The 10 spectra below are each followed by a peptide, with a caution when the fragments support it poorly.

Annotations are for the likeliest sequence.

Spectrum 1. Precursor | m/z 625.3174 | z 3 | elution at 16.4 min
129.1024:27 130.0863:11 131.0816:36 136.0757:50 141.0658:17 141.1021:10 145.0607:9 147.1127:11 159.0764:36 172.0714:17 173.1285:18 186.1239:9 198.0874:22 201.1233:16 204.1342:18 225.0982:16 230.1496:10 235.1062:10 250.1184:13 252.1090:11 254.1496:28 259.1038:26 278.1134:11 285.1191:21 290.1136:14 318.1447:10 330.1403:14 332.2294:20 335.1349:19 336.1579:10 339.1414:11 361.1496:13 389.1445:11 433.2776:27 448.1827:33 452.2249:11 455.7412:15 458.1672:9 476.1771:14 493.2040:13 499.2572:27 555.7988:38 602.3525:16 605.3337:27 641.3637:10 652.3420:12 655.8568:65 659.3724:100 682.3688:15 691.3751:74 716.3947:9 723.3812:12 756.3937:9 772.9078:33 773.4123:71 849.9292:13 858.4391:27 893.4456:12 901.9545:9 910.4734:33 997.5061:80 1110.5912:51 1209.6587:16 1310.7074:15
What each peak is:
129.1024,y1-H2O
130.0863,y1-NH3
131.0816,a2
136.0757,Y immonium
141.0658,b2-H2O
145.0607,int SG
147.1127,y1
159.0764,b2
172.0714,int GN
173.1285,int TV-CO
198.0874,b3-H2O
201.1233,int TV
225.0982,int SH
235.1062,int YA
250.1184,int NY-CO
252.1090,int HN
259.1038,int SGN
278.1134,int NY
318.1447,int YAT-H2O
330.1403,b4
332.2294,y2
335.1349,int GNY
336.1579,int YAT
339.1414,int SHN
433.2776,y3
452.2249,int ISHN
455.7412,y7²⁺
476.1771,b5-NH3
493.2040,b5
499.2572,y8²⁺
555.7988,y9²⁺
605.3337,y10²⁺
641.3637,y5-H2O
655.8568,y11²⁺
659.3724,y5
682.3688,y12-H2O²⁺
691.3751,y12²⁺
756.3937,y6-NH3
772.9078,y13²⁺
773.4123,y6
849.9292,y15-NH3²⁺
858.4391,y15²⁺
893.4456,y7-NH3
901.9545,y16²⁺
910.4734,y7
997.5061,y8
1110.5912,y9
1209.6587,y10
1310.7074,y11
Best candidate: ASGNYATVISHNPETK[+57.0215]K
Reliability: 0.75
Neutral mass: 1872.930 Da

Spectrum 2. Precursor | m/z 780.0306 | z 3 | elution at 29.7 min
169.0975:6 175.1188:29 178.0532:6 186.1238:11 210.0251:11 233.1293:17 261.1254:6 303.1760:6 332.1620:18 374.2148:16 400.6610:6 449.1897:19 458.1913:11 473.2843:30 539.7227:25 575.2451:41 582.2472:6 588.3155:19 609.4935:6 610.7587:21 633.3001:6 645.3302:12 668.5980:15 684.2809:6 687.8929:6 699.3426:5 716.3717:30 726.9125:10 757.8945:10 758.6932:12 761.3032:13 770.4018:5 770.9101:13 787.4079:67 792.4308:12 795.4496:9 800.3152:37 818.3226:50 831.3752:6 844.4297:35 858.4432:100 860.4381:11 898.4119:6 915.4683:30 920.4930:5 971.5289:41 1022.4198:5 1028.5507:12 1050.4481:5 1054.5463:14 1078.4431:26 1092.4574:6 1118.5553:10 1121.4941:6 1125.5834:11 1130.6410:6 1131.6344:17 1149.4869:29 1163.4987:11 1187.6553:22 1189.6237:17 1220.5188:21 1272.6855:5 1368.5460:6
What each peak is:
175.1188,y1
233.1293,int PY-CO
261.1254,int PY
303.1760,y2
332.1620,int PYA
374.2148,y3
400.6610,b7-H2O²⁺
449.1897,b8-H2O²⁺
458.1913,b8²⁺
473.2843,y4
539.7227,b9²⁺
575.2451,b10²⁺
588.3155,y5
610.7587,b11²⁺
684.2809,b12²⁺
699.3426,y6-NH3
716.3717,y6
758.6932,precursor-CH4SO³⁺
787.4079,y7
800.3152,b7-H2O
818.3226,b7
858.4432,y8
971.5289,y9
1050.4481,a9
1078.4431,b9
1118.5553,y10
1149.4869,b10
1220.5188,b11
Best candidate: [+57.0215]-ADRDESSPYAAM[+15.9949]LAAQDVAQR
Reliability: 0.40
Next best: ADRD[+57.0215]ESSPYAAM[+15.9949]LAAQDVAQR, 0.15; AD[+57.0215]RDESSPYAAM[+15.9949]LAAQDVAQR, 0.15; ADRDE[+57.0215]SSPYAAM[+15.9949]LAAQDVAQR, 0.05
Neutral mass: 2337.070 Da

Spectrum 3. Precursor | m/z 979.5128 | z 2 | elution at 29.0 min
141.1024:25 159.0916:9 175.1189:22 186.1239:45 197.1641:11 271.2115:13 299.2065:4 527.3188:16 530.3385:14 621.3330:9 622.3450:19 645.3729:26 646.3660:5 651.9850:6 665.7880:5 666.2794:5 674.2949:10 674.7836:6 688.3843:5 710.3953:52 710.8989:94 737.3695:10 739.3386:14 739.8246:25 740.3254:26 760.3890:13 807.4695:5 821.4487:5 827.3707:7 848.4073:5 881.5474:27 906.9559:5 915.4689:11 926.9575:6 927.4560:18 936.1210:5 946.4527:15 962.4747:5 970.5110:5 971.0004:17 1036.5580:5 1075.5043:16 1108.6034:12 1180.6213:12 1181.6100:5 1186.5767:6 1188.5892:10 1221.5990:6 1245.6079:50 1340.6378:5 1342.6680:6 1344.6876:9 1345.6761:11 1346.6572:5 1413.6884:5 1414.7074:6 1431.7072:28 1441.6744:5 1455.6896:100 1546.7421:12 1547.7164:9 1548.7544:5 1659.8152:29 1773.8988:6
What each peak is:
271.2115,a2
299.2065,b2
527.3188,b4
530.3385,y4
645.3729,y5
760.3890,y6
946.4527,y8
970.5110,precursor-H2O²⁺
971.0004,precursor-NH3²⁺
1075.5043,y9
1180.6213,b11-H2O
1181.6100,b11-NH3
1188.5892,y10
1245.6079,y11
1344.6876,y12
1413.6884,y13-H2O
1414.7074,y13-NH3
1431.7072,y13
1546.7421,y14
1659.8152,y15
Best candidate: K[+57.0215]ILDSVGIEADDDRLNK
Reliability: 0.40
Next best: [+57.0215]-KILDSVGIEADDDRLNK, 0.35
Neutral mass: 1957.011 Da

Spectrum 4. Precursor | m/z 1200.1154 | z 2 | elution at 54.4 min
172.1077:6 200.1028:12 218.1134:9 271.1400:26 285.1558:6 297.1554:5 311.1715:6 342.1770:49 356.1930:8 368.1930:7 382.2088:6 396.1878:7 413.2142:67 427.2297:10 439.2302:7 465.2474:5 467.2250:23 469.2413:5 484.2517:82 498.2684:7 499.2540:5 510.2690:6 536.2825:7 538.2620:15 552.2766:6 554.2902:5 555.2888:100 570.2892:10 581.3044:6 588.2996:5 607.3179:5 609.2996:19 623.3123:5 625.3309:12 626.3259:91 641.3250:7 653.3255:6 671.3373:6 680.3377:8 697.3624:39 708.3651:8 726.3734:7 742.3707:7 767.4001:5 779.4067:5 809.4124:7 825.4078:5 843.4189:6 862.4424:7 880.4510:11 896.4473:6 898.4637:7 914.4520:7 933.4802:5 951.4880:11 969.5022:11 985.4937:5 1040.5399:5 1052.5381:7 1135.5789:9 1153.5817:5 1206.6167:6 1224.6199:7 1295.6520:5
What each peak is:
200.1028,int AAG
271.1400,int AAAG
285.1558,b4
342.1770,b5
413.2142,b6
484.2517,b7
555.2888,b8
626.3259,b9
697.3624,b10
Best candidate: AAAAGAAAAAAAEGEAPAEMGALLLEK with an M+3 precursor
Reliability: 0.80
Neutral mass: 2398.216 Da (M+3 peak)

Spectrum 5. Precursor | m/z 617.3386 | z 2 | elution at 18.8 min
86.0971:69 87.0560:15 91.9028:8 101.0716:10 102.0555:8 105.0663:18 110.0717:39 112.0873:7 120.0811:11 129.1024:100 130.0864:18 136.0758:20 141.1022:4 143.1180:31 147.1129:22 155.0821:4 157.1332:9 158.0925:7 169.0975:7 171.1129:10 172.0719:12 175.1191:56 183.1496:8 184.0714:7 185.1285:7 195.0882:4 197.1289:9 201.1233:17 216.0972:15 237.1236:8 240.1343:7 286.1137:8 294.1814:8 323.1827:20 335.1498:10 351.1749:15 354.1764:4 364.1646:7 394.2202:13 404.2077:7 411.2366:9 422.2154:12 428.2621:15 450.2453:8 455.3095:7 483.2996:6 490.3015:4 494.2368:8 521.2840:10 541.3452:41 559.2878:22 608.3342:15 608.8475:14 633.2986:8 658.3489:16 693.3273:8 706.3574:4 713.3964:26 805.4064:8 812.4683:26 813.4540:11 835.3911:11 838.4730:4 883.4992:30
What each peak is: nothing assigned
Best candidate: unidentified
Neutral mass: 1232.663 Da

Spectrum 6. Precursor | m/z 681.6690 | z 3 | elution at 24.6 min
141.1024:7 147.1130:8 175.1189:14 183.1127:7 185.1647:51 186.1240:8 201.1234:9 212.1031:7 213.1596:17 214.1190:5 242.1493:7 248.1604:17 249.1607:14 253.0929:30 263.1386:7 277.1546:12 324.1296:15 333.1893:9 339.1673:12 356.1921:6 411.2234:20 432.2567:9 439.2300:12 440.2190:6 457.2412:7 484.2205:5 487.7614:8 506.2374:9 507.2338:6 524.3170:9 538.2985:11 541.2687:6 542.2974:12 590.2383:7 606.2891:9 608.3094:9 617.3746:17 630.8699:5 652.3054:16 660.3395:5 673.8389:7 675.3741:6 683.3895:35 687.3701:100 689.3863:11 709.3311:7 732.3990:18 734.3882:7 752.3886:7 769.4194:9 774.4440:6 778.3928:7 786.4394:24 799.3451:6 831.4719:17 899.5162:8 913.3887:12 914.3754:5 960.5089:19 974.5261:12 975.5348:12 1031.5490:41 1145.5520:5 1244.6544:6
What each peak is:
175.1189,y1
253.0929,b2
324.1296,b3
333.1893,y3
432.2567,y4
506.2374,b5-H2O
617.3746,y5
652.3054,b6
660.3395,precursor-CH4SO³⁺
732.3990,y6
799.3451,b7
831.4719,y7
913.3887,b8
960.5089,y8
1031.5490,y9
1244.6544,y11
Best candidate: DHASIQM[+15.9949]NVAEVDK[+57.0215]VTGR
Reliability: 0.75
Neutral mass: 2041.985 Da

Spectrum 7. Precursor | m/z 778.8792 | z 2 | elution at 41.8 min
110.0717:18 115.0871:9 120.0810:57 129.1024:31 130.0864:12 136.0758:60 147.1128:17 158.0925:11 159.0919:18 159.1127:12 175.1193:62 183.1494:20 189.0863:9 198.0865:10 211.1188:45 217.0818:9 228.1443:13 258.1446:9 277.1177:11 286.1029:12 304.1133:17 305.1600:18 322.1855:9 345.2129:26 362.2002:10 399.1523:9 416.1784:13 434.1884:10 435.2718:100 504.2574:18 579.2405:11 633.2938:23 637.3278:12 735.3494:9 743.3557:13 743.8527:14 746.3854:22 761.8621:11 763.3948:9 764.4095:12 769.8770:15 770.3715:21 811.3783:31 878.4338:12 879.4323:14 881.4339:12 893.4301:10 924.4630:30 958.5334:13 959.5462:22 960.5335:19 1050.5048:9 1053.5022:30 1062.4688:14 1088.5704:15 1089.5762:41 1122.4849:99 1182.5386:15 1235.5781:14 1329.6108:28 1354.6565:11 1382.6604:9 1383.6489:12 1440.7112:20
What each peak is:
120.0810,F immonium
158.0925,y1-NH3
175.1193,y1
211.1188,b2-NH3
228.1443,b2
277.1177,int FE
305.1600,y2-NH3
322.1855,y2
435.2718,y3
504.2574,b4
633.2938,b5
637.3278,y5
743.3557,y11²⁺
743.8527,y11²⁺ 13C
746.3854,b6
769.8770,precursor-H2O²⁺
770.3715,precursor-NH3²⁺
811.3783,y6
924.4630,y7
1053.5022,y8
1122.4849,b9
1182.5386,y9
1235.5781,b10
1329.6108,y10
1382.6604,b11
Best candidate: ARFEELC[+71.0371]SDLFR
Reliability: 0.90
Modified residues: propionamide on C7
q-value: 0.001
Neutral mass: 1555.744 Da

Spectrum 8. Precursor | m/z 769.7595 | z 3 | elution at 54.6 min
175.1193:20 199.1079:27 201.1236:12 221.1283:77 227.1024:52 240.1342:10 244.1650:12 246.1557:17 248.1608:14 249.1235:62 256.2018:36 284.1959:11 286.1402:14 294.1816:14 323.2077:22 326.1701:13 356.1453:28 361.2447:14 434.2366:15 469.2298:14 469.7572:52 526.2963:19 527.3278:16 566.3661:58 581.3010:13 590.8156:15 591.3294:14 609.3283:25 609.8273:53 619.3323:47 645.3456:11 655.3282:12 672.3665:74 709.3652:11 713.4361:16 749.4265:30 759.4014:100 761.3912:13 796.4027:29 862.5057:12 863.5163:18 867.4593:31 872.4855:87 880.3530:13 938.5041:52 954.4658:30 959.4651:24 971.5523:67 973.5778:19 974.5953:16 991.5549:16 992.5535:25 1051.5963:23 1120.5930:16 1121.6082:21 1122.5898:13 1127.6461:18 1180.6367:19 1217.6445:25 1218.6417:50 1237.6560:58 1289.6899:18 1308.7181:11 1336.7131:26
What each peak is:
175.1193,y1
201.1236,int LS
246.1557,y2
256.2018,a2
284.1959,b2
286.1402,int EGV
434.2366,b7²⁺
469.7572,b8²⁺
526.2963,b9²⁺
527.3278,b4
590.8156,b10²⁺
619.3323,b11²⁺
655.3282,y6-NH3
672.3665,y6
759.4014,y7
867.4593,b7
872.4855,y8
938.5041,b8
971.5523,y9
1051.5963,b9
1127.6461,y11
1180.6367,b10
1237.6560,b11
1308.7181,a12
1336.7131,b12
Best candidate: [+57.0215]-LLSRPQDALEGVVLSPSLEAR
Reliability: 0.60
Neutral mass: 2306.257 Da

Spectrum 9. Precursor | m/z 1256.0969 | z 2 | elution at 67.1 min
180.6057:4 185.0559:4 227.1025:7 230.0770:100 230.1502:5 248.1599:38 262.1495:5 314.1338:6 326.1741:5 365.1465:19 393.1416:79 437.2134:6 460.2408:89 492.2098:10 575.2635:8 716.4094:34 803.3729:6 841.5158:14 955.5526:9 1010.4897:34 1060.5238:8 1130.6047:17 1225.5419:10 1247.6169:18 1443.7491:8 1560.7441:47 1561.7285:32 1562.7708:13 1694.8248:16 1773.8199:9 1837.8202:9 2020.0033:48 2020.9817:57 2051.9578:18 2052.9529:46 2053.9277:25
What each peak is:
227.1025,int PE
230.0770,b2
230.1502,y2-H2O
248.1599,y2
314.1338,int PDT
326.1741,int VPE
365.1465,a3
393.1416,b3
460.2408,y4
492.2098,b4
575.2635,y5
803.3729,y7
1010.4897,y18²⁺
1225.5419,b11
1694.8248,y15
1837.8202,b16
2020.0033,y18
2051.9578,b18
Best candidate: DNYVPEVSALDQEIIEVDPDTK plus a sodium ion in place of a proton (+21.982 Da), site not determined
Reliability: 0.40
Neutral mass: 2510.179 Da

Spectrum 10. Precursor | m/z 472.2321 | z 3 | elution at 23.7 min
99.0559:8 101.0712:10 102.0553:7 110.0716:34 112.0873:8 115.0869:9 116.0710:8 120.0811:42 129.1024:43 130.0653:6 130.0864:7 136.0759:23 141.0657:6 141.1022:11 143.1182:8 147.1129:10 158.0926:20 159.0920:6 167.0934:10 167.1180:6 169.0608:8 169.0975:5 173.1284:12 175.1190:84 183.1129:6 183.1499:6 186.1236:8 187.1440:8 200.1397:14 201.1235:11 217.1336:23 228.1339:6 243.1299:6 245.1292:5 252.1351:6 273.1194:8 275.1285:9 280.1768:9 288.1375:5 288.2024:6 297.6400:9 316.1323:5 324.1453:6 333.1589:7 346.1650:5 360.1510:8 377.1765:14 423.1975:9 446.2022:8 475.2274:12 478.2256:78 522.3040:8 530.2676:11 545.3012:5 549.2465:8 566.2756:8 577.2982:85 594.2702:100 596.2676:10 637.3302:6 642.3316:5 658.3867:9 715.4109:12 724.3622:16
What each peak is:
112.0873,R-NH3 immonium
120.0811,F immonium
158.0926,y1-NH3
173.1284,int VT-CO
175.1190,y1
183.1129,int VT-H2O
201.1235,int VT
217.1336,int PF-CO
245.1292,int PF
273.1194,y2-NH3
297.6400,b4²⁺
316.1323,b2-NH3
333.1589,b2
346.1650,b5²⁺
360.1510,y3-NH3
377.1765,y3
478.2256,y4
566.2756,a4
577.2982,y5
594.2702,b4
724.3622,y6
Best candidate: [+57.0215]-M[+15.9949]KFNPFVTSDR
Reliability: 0.50
Next best: M[+15.9949]K[+57.0215]FNPFVTSDR, 0.25
Neutral mass: 1413.674 Da

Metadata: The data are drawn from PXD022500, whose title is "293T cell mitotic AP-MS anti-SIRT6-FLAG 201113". The biological material was derived from Homo sapiens. Protease for the digest: trypsin. MS2 spectra: HCD, acquired on Q Exactive HF.